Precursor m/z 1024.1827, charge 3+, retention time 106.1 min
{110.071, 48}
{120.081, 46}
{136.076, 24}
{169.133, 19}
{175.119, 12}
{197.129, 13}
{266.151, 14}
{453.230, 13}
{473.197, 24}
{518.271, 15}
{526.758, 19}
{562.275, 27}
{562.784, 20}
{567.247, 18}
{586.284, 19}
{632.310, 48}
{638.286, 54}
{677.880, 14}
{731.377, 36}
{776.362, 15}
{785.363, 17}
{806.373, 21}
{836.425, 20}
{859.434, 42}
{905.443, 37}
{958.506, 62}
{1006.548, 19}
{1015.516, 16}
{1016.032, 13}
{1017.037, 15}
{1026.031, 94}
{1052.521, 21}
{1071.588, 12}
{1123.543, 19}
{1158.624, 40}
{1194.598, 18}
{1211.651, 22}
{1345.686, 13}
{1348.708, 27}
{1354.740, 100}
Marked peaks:
ion	m/z
immonium H	110.071
immonium F	120.081
int(PV-CO)	169.133
y1	175.119
int(PV)	197.129
b9++	453.230
y5	518.271
b10++	526.758
b11++	562.275
b5	567.247
y6	632.310
b6	638.286
y13++	677.880
y7	731.377
b16-H2O++	776.362
b16++	785.363
b8	806.373
y8	859.434
b9	905.443
y9	958.506
b10	1052.521
y10	1071.588
b11	1123.543
y11	1158.624
b12	1194.598
y13	1354.740
First choice: NDHSLAPAVFAASSNSFPVSIVQVNSAGQR, secure
Modified residues: none
Calculated monoisotopic mass: 3069.5268 Da
Mass error: -0.2 ppm
Matched intensity: 70%
Source protein: Citron Rho-interacting kinase (CIT, O14578)
Residues: 1768-1797
Species: Homo sapiens
Residues the ladder does not order: N1-L5, P7-A8, S13-S16, P18-V19, S26-Q29

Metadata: Sample species: Homo sapiens. The proteins had been digested by trypsin. The fragmentation method was HCD.